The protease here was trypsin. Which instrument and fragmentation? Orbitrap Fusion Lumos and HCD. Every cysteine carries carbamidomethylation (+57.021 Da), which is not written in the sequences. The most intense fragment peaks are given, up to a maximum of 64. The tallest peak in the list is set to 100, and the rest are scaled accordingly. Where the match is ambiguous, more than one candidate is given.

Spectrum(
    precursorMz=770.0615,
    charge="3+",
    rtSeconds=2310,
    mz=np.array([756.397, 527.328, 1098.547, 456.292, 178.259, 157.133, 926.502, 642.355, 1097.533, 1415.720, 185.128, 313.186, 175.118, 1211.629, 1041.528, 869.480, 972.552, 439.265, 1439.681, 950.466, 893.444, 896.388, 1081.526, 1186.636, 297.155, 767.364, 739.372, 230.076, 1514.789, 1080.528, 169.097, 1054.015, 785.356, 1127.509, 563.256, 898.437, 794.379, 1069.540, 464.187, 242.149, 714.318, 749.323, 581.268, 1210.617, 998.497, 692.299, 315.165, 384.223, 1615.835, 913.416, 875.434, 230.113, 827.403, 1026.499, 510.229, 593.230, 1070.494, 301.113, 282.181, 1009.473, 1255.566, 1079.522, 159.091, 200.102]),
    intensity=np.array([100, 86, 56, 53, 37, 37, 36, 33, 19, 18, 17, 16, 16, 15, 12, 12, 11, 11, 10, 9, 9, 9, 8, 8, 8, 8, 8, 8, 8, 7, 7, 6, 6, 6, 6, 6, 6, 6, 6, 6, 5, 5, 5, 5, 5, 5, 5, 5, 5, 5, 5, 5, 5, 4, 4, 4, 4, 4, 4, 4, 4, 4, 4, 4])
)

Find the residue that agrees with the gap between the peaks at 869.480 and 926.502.
Gap of 57.022 observed, consistent with residue mass 57.021 for glycine (G).

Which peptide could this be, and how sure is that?
1. ALQAN[+0.9840]GHTVGFLGDGINDAPALR [fairly confident, 95%]

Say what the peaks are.
157.133 -> a2 | 169.097 -> int(AP) | 175.118 -> y1 | 185.128 -> b2 | 200.102 -> int(QA) | 230.076 -> int(ND) | 242.149 -> int(LQ) | 282.181 -> int(PAL) | 301.113 -> int(NDA) | 313.186 -> b3 | 384.223 -> b4 | 439.265 -> y4-NH3 | 456.292 -> y4 | 527.328 -> y5 | 642.355 -> y6 | 739.372 -> y7-NH3 | 756.397 -> y7 | 794.379 -> b8 | 869.480 -> y8 | 875.434 -> b9-H2O | 893.444 -> b9 | 926.502 -> y9 | 950.466 -> b10 | 998.497 -> y20++ | 1041.528 -> y10 | 1054.015 -> y21-NH3++ | 1069.540 -> a11 | 1079.522 -> b11-H2O | 1081.526 -> y11-NH3 | 1097.533 -> b11 | 1098.547 -> y11 | 1210.617 -> b12 | 1211.629 -> y12 | 1415.720 -> y14 | 1439.681 -> b15 | 1514.789 -> y15 | 1615.835 -> y16

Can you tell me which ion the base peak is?
Ion: y7. m/z: 756.397. Corresponds to the last 7 residues (NDAPALR), charge 1+.

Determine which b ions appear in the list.
b2, b3, b4, b8, b9, b10, b11, b12 and b15.